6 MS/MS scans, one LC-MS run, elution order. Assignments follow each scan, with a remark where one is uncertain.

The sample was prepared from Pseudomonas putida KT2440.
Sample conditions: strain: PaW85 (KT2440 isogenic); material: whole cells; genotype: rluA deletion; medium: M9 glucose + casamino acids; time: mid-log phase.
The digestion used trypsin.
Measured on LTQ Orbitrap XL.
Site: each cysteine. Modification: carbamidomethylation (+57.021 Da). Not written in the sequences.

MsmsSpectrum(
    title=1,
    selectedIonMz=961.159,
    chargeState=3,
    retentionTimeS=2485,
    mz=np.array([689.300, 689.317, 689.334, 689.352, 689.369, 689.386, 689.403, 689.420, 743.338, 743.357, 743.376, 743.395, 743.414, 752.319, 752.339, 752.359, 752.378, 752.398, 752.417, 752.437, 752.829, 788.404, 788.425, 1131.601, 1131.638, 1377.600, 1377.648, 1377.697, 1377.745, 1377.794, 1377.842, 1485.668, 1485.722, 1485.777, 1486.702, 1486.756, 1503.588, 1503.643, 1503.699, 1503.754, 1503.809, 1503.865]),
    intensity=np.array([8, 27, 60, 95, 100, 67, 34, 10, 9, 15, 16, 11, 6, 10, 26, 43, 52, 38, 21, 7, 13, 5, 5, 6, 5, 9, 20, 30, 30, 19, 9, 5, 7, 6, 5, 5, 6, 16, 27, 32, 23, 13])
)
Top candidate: unknown

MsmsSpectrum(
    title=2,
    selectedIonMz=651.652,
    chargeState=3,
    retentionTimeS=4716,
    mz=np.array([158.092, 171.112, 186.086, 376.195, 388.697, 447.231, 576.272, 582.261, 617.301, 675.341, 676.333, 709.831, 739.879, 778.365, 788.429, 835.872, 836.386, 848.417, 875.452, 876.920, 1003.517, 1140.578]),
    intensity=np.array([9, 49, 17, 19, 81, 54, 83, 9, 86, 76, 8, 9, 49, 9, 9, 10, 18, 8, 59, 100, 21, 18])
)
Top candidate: TPGSSMHIHQSLVEAGSGR as its M+2 isotope
Probability: 0.99
Labelled peaks:
376.195 y4
447.231 y5
576.272 y6
675.341 y7
788.429 y8
875.452 y9
1003.517 y10
1140.578 y11
848.417 y16^2+
876.920 y17^2+
617.301 y18^3+
582.261 b11^2+
158.092 y1-NH3
171.112 a2

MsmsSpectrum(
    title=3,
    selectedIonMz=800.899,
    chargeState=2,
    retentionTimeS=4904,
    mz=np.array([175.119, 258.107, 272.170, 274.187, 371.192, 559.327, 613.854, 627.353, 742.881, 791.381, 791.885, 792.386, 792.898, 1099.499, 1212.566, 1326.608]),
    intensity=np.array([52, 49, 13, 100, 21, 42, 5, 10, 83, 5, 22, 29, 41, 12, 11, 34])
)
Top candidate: DAAILANCPDREVR as its M+1 isotope
Probability: 0.90
Labelled peaks:
175.119 y1
274.187 y2
559.327 y4
742.881 y13^2+
258.107 b3
371.192 b4
1326.608 b12
1099.499 y9-NH3
1212.566 y10-NH3
791.885 precursor-NH3^2+
792.386 precursor-NH3^2+ isotope

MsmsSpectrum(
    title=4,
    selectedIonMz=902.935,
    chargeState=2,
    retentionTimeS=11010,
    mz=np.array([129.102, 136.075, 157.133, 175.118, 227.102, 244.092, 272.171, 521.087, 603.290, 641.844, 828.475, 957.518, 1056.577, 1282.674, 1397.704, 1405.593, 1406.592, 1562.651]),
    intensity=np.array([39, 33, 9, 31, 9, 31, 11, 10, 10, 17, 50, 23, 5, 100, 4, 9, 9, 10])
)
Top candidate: N[+0.9840]GAYDPEVEPLLMAQR as its M+1 isotope
Probability: 0.90
Labelled peaks:
175.118 y1
828.475 y7
957.518 y8
1056.577 y9
1282.674 y11
641.844 y11^2+
1397.704 y12
244.092 b3
227.102 int PE
136.075 Y immonium

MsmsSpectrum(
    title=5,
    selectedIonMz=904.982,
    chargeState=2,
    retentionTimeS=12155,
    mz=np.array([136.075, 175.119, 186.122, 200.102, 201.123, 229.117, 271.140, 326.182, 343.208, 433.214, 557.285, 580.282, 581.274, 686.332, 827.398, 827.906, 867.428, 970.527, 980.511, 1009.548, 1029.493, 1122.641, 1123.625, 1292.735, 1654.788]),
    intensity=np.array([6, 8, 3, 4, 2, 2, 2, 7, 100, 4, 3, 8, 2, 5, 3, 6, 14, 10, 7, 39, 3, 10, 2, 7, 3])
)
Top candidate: VESAEGLLPLLEHCIK as its M+1 isotope
Probability: 0.90
Labelled peaks:
557.285 y4
1292.735 y11
229.117 b2
686.332 b7
1009.548 b10
1122.641 b11
201.123 a2

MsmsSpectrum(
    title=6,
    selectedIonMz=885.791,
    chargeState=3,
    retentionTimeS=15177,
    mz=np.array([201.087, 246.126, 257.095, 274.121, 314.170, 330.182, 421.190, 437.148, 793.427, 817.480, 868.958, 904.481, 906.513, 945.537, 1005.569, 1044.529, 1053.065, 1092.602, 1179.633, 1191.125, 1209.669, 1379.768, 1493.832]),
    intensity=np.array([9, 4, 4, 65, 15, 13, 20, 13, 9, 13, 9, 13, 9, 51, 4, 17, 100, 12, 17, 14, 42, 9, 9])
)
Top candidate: LCFEPSLAGWNGIGFVIQAYQKR as its M+1 isotope
Probability: 0.99
Labelled peaks:
793.427 y6
906.513 y7
1005.569 y8
1209.669 y10
1379.768 y12
1493.832 y13
868.958 y15^2+
904.481 y16^2+
1053.065 y19^2+
1191.125 y21^2+
274.121 b2
421.190 b3
246.126 a2
437.148 int CFE